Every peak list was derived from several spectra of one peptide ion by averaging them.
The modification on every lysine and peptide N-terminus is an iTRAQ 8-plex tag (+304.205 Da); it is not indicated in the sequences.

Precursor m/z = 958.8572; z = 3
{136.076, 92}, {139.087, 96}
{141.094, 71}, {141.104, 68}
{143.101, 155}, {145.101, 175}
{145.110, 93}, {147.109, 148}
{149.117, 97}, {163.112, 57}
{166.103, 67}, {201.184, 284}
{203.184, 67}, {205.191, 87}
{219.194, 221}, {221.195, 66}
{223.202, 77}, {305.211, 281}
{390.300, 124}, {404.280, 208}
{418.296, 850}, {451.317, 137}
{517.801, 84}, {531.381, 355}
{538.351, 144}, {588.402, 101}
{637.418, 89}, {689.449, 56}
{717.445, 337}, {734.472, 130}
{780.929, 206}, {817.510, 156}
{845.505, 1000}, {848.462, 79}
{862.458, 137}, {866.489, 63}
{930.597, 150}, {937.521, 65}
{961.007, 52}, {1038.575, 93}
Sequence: VVYRPDINQGNYLTANDVSK
Certainty: 99%
Monoisotopic mass: 2873.5497 Da | Share of listed intensity explained: 24% | Bonds covered: 10 of 19 | Source protein: Outer membrane protein assembly factor BamE (bamE, P0A937) | Order not fixed by the main ion series: V2-D6, I7-N11, N16-D17
Assignments:
- 451.317: y1+ +K
- 538.351: y2+ +S
- 637.418: y3+ +V
- 866.489: y5+ +ND
- 937.521: y6+ +A
- 1038.575: y7+ +T
- 404.280: b1+ +V
- 517.801: b6++
- 780.929: b11++
- 862.458: b12++ +Y
- 961.007: b14-NH3++
- 136.076: imm(Y)
- 305.211: cleaved tag

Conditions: Sample: Escherichia coli. Dissociation method: HCD.